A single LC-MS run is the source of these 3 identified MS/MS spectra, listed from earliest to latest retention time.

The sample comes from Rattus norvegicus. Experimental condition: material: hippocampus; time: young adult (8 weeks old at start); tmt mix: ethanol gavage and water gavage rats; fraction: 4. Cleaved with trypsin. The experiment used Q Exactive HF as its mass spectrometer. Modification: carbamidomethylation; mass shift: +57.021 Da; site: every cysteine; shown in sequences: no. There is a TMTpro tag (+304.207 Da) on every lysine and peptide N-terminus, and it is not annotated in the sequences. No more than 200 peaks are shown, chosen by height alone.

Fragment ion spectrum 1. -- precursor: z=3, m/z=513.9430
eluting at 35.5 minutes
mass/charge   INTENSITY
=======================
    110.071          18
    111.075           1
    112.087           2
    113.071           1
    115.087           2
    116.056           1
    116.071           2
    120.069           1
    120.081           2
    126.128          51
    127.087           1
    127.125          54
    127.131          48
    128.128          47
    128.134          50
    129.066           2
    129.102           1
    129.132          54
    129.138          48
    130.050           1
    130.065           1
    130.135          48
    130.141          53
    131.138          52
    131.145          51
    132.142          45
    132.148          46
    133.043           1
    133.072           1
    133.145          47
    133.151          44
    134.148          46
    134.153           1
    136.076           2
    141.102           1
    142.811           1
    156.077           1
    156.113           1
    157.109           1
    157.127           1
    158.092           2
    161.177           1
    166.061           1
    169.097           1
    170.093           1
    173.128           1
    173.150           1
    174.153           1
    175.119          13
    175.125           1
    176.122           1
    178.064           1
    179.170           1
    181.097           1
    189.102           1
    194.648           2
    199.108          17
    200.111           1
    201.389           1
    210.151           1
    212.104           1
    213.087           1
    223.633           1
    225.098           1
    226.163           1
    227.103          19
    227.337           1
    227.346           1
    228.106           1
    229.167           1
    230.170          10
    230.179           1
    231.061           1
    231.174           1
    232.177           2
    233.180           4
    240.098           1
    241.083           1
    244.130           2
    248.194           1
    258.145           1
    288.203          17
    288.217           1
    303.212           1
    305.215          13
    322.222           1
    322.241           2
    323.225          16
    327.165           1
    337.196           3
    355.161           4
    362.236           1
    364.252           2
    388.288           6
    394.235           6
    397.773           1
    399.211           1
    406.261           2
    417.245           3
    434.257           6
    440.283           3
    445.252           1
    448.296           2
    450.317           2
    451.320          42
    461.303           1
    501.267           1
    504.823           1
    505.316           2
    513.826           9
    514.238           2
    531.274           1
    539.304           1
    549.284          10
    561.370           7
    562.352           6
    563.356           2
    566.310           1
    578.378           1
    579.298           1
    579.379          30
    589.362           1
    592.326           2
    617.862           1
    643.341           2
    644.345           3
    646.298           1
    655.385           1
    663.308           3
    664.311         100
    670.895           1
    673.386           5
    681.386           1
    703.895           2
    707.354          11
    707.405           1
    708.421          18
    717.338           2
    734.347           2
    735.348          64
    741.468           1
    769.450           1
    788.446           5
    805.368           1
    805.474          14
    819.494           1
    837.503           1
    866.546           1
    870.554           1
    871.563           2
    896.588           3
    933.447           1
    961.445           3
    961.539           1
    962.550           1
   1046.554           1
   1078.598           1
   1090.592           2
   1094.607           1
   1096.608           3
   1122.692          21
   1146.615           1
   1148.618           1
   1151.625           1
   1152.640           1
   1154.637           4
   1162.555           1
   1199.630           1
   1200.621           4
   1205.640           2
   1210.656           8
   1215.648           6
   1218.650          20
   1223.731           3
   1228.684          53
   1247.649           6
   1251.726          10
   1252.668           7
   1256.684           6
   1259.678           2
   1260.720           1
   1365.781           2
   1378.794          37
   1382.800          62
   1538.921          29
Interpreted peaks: {"451.320": "y1+", "226.163": "y1++", "579.379": "y2+", "708.421": "y3+", "805.474": "y4+", "434.257": "b1+", "549.284": "b2+", "664.311": "b3+", "735.348": "b4+", "961.445": "b6+", "561.370": "y2-H2O+", "562.352": "y2-NH3+", "788.446": "y4-NH3+", "394.235": "y4-H2O++", "531.274": "b2-H2O+", "646.298": "b3-H2O+", "717.338": "b4-H2O+", "406.261": "a1+", "707.354": "a4+", "933.447": "a6+", "355.161": "internal PEQ", "305.215": "intact tag", "126.128": "reporter", "127.125": "reporter", "127.131": "reporter", "128.128": "reporter", "128.134": "reporter", "129.132": "reporter", "129.138": "reporter", "130.135": "reporter", "130.141": "reporter", "131.138": "reporter", "131.145": "reporter", "132.142": "reporter", "132.148": "reporter", "133.145": "reporter", "133.151": "reporter", "134.148": "reporter", "134.153": "reporter", "563.356": "y2-NH3+ 13C"}
ID: EDDAPEQK [0.99]

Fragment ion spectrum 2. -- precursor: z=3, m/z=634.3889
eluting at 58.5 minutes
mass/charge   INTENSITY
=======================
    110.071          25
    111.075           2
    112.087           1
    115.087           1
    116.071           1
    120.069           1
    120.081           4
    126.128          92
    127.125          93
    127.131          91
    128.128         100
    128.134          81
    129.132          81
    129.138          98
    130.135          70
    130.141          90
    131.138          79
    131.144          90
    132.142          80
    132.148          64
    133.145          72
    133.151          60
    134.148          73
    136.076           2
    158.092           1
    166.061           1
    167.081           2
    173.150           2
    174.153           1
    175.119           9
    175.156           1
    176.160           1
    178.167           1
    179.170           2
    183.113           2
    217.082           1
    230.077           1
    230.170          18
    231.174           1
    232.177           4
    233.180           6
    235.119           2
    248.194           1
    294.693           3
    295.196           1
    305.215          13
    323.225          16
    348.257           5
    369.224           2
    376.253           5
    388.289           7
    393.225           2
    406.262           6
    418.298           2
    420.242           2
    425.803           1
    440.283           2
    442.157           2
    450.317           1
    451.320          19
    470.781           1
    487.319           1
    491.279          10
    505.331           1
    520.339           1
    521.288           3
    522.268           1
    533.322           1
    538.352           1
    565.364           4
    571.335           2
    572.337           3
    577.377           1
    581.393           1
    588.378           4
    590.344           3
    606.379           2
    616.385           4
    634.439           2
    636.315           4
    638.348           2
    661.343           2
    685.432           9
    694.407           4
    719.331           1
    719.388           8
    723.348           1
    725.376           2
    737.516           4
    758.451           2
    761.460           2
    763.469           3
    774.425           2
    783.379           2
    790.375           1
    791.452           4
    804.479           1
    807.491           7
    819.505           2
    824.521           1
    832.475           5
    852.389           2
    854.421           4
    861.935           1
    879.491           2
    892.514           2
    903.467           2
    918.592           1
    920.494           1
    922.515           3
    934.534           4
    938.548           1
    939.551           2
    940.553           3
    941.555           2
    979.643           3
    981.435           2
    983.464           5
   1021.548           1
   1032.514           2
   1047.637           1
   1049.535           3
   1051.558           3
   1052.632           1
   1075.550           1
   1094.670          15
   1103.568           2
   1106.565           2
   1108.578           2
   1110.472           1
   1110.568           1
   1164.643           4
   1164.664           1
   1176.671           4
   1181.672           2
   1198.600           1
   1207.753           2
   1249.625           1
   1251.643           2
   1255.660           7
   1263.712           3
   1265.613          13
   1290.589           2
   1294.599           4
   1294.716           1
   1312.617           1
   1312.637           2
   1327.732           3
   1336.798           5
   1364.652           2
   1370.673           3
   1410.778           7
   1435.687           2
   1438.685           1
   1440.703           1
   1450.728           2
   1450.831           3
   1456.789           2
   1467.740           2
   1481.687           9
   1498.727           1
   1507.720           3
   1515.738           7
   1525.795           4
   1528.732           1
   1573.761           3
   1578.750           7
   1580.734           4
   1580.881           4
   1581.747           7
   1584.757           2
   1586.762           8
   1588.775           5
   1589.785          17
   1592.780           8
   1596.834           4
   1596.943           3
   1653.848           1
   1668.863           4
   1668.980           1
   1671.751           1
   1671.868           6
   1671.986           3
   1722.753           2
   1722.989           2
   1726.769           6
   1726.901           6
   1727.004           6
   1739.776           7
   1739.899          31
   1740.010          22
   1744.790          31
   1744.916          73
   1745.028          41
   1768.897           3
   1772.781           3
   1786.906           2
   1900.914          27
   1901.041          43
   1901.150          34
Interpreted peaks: {"451.320": "y1+", "565.364": "y2+", "694.407": "y3+", "807.491": "y4+", "922.515": "y5+", "1051.558": "y6+", "1164.643": "y7+", "737.516": "b1+", "425.803": "b2++", "979.643": "b3+", "1094.670": "b4+", "1207.753": "b5+", "1336.798": "b6+", "1450.831": "b7+", "1901.150": "parent+", "305.215": "intact tag", "126.128": "reporter", "127.125": "reporter", "127.131": "reporter", "128.128": "reporter", "128.134": "reporter", "129.132": "reporter", "129.138": "reporter", "130.135": "reporter", "130.141": "reporter", "131.138": "reporter", "131.144": "reporter", "132.142": "reporter", "132.148": "reporter", "133.145": "reporter", "133.151": "reporter", "134.148": "reporter"}
ID: KIEDLENK [0.90]
Probably mixed in: DTDSEEEIREAFR (3+), giving y1+ 175.119, y3+ 393.225, b2+ 521.288, y4+ 522.268, b3+ 636.315, b4+ 723.348, y6+ 791.452, b5+ 852.389, y7+ 920.494, b6+ 981.435, y8+ 1049.535, b7+ 1110.472, y10+ 1265.613, y12+ 1481.687

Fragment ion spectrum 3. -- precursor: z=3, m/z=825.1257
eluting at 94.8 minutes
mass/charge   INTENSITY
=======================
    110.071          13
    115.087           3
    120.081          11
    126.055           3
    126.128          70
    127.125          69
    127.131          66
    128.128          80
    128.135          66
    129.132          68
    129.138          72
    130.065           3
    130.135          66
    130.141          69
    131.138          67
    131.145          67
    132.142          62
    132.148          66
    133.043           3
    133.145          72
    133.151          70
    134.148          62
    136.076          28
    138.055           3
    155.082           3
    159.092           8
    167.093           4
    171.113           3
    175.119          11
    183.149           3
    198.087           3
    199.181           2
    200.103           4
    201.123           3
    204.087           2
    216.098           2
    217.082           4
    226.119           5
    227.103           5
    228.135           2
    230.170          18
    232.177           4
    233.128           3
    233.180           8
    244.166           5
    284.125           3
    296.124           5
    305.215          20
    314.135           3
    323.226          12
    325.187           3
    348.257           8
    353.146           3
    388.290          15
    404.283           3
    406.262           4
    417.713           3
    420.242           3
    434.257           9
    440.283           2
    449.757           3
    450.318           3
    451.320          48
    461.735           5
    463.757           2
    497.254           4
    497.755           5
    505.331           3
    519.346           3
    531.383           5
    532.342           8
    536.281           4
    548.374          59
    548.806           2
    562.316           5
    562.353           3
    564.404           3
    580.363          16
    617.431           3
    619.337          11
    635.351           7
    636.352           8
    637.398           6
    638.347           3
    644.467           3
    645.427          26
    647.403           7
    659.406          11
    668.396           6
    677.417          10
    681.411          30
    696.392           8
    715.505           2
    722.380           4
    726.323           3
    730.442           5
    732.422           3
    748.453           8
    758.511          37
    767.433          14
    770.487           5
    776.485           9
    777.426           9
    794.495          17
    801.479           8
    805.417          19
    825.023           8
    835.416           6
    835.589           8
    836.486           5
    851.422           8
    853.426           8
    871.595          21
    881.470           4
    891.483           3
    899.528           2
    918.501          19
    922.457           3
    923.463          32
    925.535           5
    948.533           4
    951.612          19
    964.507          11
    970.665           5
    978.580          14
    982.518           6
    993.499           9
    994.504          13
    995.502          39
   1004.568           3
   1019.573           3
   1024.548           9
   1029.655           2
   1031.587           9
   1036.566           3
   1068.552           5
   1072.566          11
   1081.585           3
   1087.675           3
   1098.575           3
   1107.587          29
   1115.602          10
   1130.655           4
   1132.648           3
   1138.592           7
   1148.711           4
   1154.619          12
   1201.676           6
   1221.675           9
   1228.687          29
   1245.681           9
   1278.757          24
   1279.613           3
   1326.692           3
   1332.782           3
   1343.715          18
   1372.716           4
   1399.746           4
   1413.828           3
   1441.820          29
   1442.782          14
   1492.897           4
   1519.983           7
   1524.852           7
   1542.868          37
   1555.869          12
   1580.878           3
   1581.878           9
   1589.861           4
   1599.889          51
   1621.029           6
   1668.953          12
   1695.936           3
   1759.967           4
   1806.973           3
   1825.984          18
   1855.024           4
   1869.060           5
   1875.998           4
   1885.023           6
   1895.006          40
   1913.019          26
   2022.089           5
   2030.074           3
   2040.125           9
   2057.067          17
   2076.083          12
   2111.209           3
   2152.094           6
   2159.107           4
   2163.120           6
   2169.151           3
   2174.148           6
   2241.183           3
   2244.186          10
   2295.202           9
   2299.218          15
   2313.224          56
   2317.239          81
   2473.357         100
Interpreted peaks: {"175.119": "y1+", "770.487": "y3+", "899.528": "y4+", "1115.602": "y6+", "1228.687": "y7+", "1343.715": "y8+", "1442.782": "y9+", "1555.869": "y10+", "1668.953": "y11+", "1855.024": "y12+", "2040.125": "y14+", "434.257": "b1+", "562.316": "b2+", "619.337": "b3+", "805.417": "b4+", "918.501": "b5+", "1031.587": "b6+", "1130.655": "b7+", "1245.681": "b8+", "1098.575": "y6-NH3+", "1326.692": "y8-NH3+", "2022.089": "y14-H2O+", "406.262": "a1+", "777.426": "a4+", "2473.357": "parent+", "136.076": "Y immonium", "159.092": "W immonium", "305.215": "intact tag", "126.128": "reporter", "127.125": "reporter", "127.131": "reporter", "128.128": "reporter", "128.135": "reporter", "129.132": "reporter", "129.138": "reporter", "130.135": "reporter", "130.141": "reporter", "131.138": "reporter", "131.145": "reporter", "132.142": "reporter", "132.148": "reporter", "133.145": "reporter", "133.151": "reporter", "134.148": "reporter"}
ID: EQGWLLVDLSEEYKR [0.99]
Probably mixed in: CAVSEAAIILNSCVEPK (3+), giving y1+ 451.320, b2+ 536.281, y2+ 548.374, b3+ 635.351, y3+ 677.417, b4+ 722.380, y4+ 776.485, b5+ 851.422, b6+ 922.457, b7+ 993.499